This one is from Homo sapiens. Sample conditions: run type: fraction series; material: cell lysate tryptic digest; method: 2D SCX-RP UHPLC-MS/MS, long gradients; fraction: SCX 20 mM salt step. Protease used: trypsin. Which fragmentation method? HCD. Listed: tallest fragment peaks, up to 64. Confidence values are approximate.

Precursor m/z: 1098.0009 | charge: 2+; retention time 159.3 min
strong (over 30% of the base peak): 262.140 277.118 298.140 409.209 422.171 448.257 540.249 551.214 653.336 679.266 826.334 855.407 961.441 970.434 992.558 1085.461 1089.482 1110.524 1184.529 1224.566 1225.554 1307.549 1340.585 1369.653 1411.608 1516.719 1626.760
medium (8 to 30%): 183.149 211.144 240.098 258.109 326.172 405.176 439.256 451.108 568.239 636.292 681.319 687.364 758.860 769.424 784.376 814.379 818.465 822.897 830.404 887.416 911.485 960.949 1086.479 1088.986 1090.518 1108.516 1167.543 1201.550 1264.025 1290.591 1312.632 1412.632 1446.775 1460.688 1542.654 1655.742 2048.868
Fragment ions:
262.140	y(2) +DK
409.209	y(3) +F
540.249	y(4) +M
653.336	y(5) +L
784.376	y(6) +M
855.407	y(7) +A
970.434	y(8) +D
1085.461	y(9) +D
1184.529	y(10) +V
1312.632	y(11) +K
1369.653	y(12) +G
1516.719	y(13) +F
758.860	y(13)^2+
822.897	y(14)^2+ +Q
887.416	y(15)^2+ +E
960.949	y(16)^2+ +F
422.171	b(3) +[Gln->pyro-Glu]-QYF
551.214	b(4) +E
679.266	b(5) +Q
826.334	b(6) +F
1110.524	b(9) +GKV
1225.554	b(10) +D
1340.585	b(11) +D
1411.608	b(12) +A
1542.654	b(13) +M
1655.742	b(14) +L
2048.868	b(17) +MFD
1626.760	y(14)-H2O
814.379	y(14)-NH3^2+
1088.986	precursor-H2O^2+
1089.482	precursor-NH3^2+
240.098	int. EQ-H2O
258.109	int. EQ
277.118	int. FE
405.176	int. FEQ
568.239	int. YFEQ
Match: [Gln->pyro-Glu]-QYFEQFGKVDDAMLMFDK [0.99]
Modified residues: cyclisation to pyroglutamate on the N-terminus
Molecular formula: C101H143N21O30S2
Monoisotopic mass: 2193.9751 Da
Observed mass: 2193.987 Da
Stretches of unproven order: Q1-Y2